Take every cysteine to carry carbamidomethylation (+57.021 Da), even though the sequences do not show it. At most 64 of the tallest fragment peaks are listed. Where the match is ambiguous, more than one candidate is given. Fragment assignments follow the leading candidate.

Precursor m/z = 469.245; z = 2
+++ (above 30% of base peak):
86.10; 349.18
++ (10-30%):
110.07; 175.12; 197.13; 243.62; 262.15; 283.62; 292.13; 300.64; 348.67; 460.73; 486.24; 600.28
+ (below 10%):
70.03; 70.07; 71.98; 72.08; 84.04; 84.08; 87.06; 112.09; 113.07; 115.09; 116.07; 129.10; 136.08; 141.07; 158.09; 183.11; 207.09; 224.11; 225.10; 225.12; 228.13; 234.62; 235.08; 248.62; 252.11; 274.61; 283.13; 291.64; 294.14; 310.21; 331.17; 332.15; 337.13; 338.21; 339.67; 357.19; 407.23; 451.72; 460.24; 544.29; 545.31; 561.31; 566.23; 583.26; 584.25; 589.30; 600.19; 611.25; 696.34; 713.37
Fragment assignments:
| m/z | ion |
|---|---|
| 84.04 | a1 |
| 86.10 | imm(L/I) |
| 87.06 | imm(N) |
| 110.07 | imm(H) |
| 112.09 | imm(R-NH3) |
| 158.09 | y1-NH3 |
| 175.12 | y1 |
| 197.13 | a2 |
| 207.09 | HS-H2O internal |
| 224.11 | NH-CO internal |
| 225.10 | HS internal |
| 225.12 | b2 |
| 228.13 | LN internal |
| 234.62 | y4-H2O 2+ |
| 243.62 | y4 2+ |
| 252.11 | NH internal |
| 262.15 | y2 |
| 291.64 | y5-H2O 2+ |
| 292.13 | y5-NH3 2+ |
| 300.64 | y5 2+ |
| 310.21 | a3 |
| 331.17 | y3-H2O |
| 332.15 | y3-NH3 |
| 338.21 | b3 |
| 348.67 | y6-NH3 2+ |
| 349.18 | y3 |
| 357.19 | y6 2+ |
| 460.24 | parent-H2O 2+ |
| 460.73 | parent-NH3 2+ |
| 486.24 | y4 |
| 561.31 | a5 |
| 583.26 | y5-NH3 |
| 589.30 | b5 |
| 600.28 | y5 |
| 696.34 | y6-NH3 |
| 713.37 | y6 |
Proposed peptides:
- [Gln->pyro-Glu]-QLLNHSSR [near certain]
PTMs: cyclisation to pyroglutamate on the N-terminus
Formula: C39H64N14O13
Matched intensity: 79%
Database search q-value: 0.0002
Species: Nitrospira moscoviensis

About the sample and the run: Sampled organism(s): Nitrospira moscoviensis. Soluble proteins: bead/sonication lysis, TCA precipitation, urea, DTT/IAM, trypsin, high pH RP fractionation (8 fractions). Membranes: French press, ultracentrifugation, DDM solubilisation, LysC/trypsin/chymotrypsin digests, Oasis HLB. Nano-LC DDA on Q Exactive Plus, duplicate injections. The sample: run type: fraction series; strain: M-1; genome: NZ_CP011801.1; material: cells; medium: NOB mineral salts medium with nitrite; setting: membrane bioreactor, steady state; extract: soluble protein fraction, high pH reversed-phase fractionated; fraction: high pH fraction 3. Proteins were subjected to digestion with trypsin.